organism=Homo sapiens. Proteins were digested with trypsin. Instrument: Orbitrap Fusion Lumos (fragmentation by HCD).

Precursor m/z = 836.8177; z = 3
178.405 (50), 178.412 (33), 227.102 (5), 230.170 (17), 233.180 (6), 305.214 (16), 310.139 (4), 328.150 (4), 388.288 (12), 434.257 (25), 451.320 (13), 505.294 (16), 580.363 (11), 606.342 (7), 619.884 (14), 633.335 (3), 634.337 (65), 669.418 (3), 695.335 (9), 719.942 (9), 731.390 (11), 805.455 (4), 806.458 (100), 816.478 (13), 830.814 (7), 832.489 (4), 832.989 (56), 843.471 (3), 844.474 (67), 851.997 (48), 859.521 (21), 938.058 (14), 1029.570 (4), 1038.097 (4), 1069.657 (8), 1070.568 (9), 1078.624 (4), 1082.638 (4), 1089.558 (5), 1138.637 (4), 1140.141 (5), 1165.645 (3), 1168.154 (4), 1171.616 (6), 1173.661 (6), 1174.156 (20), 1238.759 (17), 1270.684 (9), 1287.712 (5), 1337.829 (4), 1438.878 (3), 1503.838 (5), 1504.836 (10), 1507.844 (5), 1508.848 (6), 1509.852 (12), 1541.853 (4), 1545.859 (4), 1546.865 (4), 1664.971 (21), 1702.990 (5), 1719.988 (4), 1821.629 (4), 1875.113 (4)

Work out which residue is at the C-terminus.
K (lysine).

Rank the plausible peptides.
[+304.2071]-EAEPIPETVK[+304.2071]PEEK[+304.2071] (prob. 0.99)

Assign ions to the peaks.
- internal EP, 227.10
- intact tag, 305.21
- internal PET-H2O, 310.14
- internal PET, 328.15
- b1, 434.26
- y1, 451.32
- b2, 505.29
- y2, 580.36
- a3, 606.34
- y5++, 619.88
- b3, 634.34
- y6++, 669.42
- y7++, 719.94
- b4, 731.39
- y4, 806.46
- a5, 816.48
- prec-H2O+++, 830.81
- y9++, 832.99
- b5, 844.47
- b10++, 852.00
- internal PETVK[+304.2071], 859.52
- y11++, 938.06
- b13++, 1029.57
- y13++, 1038.10
- b7, 1070.57
- b8, 1171.62
- y5, 1238.76
- b9, 1270.68
- y6, 1337.83
- y7, 1438.88
- y9, 1664.97
- b10, 1702.99
- y11, 1875.11

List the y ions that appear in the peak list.
y1, y2, y4, y5, y6, y7, y9, y11 and y13.

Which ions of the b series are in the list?
b1, b2, b3, b4, b5, b7, b8, b9, b10 and b13.